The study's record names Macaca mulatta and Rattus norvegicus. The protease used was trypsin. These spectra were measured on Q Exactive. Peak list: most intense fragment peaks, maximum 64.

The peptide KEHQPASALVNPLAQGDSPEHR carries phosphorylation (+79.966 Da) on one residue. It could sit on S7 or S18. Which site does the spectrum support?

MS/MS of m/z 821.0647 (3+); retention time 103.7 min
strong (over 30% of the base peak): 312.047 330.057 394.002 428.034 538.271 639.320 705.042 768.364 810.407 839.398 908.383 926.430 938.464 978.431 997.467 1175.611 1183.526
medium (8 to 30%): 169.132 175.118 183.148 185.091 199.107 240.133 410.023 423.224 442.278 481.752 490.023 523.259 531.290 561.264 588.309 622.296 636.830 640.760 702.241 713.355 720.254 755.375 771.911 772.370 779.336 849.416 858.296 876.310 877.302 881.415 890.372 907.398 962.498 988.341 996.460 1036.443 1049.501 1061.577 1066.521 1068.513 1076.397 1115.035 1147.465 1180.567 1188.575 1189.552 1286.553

Answer: S18 (KEHQPASALVNPLAQGDS[Phospho]PEHR). Evidence: b10++ at 531.290, b11++ at 588.309 and b11 at 1175.611. Fits S18. Does not fit S7.

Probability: 90%
Fragment annotation: 175.12 (y1), 240.13 (b2-H2O), 481.75 (b9++), 523.26 (b4), 531.29 (b10++), 538.27 (y4), 588.31 (b11++), 636.83 (b12++), 779.34 (y7-H3PO4), 849.42 (b8), 907.40 (y8-H3PO4), 962.50 (b9), 978.43 (y9-H3PO4), 988.34 (y8-NH3), 1061.58 (b10), 1175.61 (b11), 1188.58 (y11-H3PO4), 1286.55 (y11)